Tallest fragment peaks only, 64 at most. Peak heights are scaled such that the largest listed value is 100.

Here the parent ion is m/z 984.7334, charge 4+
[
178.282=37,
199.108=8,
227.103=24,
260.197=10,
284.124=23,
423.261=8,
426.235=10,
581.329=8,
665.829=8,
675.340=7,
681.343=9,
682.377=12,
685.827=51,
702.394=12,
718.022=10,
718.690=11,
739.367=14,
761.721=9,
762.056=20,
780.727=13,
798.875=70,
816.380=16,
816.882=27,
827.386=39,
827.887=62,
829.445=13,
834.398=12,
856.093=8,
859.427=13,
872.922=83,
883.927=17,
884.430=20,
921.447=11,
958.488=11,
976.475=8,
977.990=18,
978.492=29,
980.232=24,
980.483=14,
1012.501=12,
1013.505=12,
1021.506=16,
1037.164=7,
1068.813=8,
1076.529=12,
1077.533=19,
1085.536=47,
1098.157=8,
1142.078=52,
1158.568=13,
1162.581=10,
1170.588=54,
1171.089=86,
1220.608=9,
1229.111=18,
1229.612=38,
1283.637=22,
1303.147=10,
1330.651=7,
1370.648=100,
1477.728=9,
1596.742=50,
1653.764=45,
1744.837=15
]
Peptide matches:
  FGTMHLFKPGEEAGELPLSQLGPEPDAEEFTSAYLK - high
Formula: C179H267N41O57S
Theoretical neutral mass: 3934.8975 Da
Precursor mass error: +1.8 ppm
Intensity explained: 81%
Protein: Formamidopyrimidine-DNA glycosylase (mutM, O34403)
Protein positions: 114-149
Neutral mass: 3934.904 Da
Order not fixed by the main ion series: F1-F7, K8-E15, P23-E24, P25-D26, A27-E28, S32-A33, L35-K36
Matched peaks: internal PE-CO at 199.108, internal PE at 227.103, y2 at 260.197, internal PGE at 284.124, y3 at 423.261, internal PLSQ at 426.235, y5 at 581.329, b19^3+ at 681.343, y6 at 682.377, y12^2+ at 685.827, b21^3+ at 761.721, b21^3+ iso1 at 762.056, b22^3+ at 780.727, y14^2+ at 798.875, b15^2+ at 816.380, b15^2+ iso1 at 816.882, y15^2+ at 827.386, y15^2+ iso1 at 827.887, y7 at 829.445, b7 at 834.398, b24^3+ at 856.093, b16^2+ at 872.922, y16^2+ at 883.927, y16^2+ iso1 at 884.430, b17^2+ at 921.447, y8 at 958.488, b18^2+ at 977.990, b18^2+ iso1 at 978.492, prec-H2O^4+ at 980.232, prec-NH3^4+ at 980.483, b19-H2O^2+ at 1012.501, b19^2+ at 1021.506, b20-H2O^2+ at 1076.529, b20^2+ at 1085.536, b21^2+ at 1142.078, y10 at 1158.568, b22^2+ at 1170.588, b22^2+ iso1 at 1171.089, b24^2+ at 1283.637, y12 at 1370.648, y14 at 1596.742, y15 at 1653.764, b16 at 1744.837

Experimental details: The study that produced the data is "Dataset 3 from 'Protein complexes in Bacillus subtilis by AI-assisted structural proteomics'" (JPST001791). This one is from Bacillus subtilis subsp. subtilis str. 168. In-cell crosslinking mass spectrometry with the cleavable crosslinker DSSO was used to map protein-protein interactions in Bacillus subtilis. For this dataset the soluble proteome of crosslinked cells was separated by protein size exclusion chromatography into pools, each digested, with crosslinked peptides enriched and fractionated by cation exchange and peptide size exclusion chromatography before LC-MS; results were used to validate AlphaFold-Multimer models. Conditions of this sample: strain: 168; material: cells, soluble proteome; treatment: in-cell crosslinking with DSSO; extract: crosslinked peptides enriched by cation exchange and size exclusion chromatography. The digestion used trypsin. Acquired on Orbitrap Fusion Lumos.